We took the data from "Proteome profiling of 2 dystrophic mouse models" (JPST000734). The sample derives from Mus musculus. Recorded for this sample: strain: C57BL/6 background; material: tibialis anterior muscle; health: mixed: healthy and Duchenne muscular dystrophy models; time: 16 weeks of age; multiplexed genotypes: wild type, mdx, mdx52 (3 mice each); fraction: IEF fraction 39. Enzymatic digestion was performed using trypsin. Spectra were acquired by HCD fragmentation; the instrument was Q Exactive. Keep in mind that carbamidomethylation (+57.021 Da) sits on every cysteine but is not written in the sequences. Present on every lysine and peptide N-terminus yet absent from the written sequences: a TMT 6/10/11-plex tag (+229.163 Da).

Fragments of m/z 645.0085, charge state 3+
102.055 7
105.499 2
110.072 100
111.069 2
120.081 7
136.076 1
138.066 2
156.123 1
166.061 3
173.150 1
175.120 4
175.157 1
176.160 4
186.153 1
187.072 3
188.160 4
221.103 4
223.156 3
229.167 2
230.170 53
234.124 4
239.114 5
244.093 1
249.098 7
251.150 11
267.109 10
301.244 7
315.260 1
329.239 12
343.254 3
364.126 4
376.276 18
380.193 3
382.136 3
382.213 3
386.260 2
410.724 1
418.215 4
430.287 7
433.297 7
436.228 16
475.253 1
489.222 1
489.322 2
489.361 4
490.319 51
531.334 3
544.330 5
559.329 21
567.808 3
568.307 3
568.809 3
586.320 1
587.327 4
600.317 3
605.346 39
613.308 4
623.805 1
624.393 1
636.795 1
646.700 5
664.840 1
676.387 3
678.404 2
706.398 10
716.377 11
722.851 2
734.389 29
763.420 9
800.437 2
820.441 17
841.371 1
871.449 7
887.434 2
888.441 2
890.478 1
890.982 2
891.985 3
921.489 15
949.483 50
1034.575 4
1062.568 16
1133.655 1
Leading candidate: VTEFGGELHEDGGK (confidence 0.99)
Mods: only the fixed ones
Chemical formula: C79[13C]8H135N19[15N]2O28
Calculated monoisotopic mass: 1931.9995 Da
Precursor error: +2.2 ppm
Backbone bonds with an ion: 13 of 13
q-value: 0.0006
From protein: CGG triplet repeat-binding protein 1 (Cggbp1, Q8BHG9)
Location: 27-40
Residues the ladder does not order: none
Explained peaks: 376.276 y1, 433.297 y2, 490.319 y3, 605.346 y4, 734.389 y5, 871.449 y6, 436.228 y6++, 329.239 b1, 430.287 b2, 559.329 b3, 706.398 b4, 763.420 b5, 820.441 b6, 949.483 b7, 1062.568 b8, 600.317 b9++, 664.840 b10++, 716.377 y5-H2O, 301.244 a1, 531.334 a3, 678.404 a4, 921.489 a7, 1034.575 a8, 187.072 GE internal, 223.156 LH-CO internal, 239.114 HE-CO internal, 244.093 GGE internal, 249.098 HE-H2O internal, 251.150 LH internal, 267.109 HE internal, 364.126 HED-H2O internal, 380.193 ELH internal, 382.136 HED internal, 102.055 E immonium, 110.072 H immonium, 120.081 F immonium, 230.170 whole tag